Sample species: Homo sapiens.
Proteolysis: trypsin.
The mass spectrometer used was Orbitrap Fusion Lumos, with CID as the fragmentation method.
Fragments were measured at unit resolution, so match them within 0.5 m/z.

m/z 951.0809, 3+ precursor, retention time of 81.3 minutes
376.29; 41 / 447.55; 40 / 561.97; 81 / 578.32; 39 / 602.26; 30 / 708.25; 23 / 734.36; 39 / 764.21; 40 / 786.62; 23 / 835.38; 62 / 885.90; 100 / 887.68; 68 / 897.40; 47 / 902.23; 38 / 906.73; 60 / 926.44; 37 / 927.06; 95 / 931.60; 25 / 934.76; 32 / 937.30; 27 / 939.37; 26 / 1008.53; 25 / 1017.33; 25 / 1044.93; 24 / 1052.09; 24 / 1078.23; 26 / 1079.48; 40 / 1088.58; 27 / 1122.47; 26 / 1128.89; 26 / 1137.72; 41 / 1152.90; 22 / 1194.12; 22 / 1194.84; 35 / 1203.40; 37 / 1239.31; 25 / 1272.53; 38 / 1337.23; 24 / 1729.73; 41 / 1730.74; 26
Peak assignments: 376.29 = y1+ +K[+229.1629]; 578.32 = y3+ +MA; 835.38 = y6+ +ADA; 602.26 = b3+ +[+229.1629]-ENE; 1017.33 = b7+; 887.68 = b14++; 1137.72 = b19++; 1203.40 = b20++ +M; 1272.53 = b10-H3PO4+; 906.73 = b15-H2O++; 1088.58 = b19-H3PO4++; 1194.12 = b20-H2O++; 1128.89 = b19-H2O++ or b19-NH3++
Interpretation: [+229.1629]-ENENDGESS[+79.9663]VGTNMGWADAMAK[+229.1629]
Certainty: very low
Next best: [+229.1629]-ENENDGES[+79.9663]SVGTNMGWADAMAK[+229.1629] (very low); [+229.1629]-ENENDGESSVGT[+79.9663]NMGWADAMAK[+229.1629] (very low)
Localization is not certain.
Taxon: Homo sapiens
Neutral mass: 2850.221 Da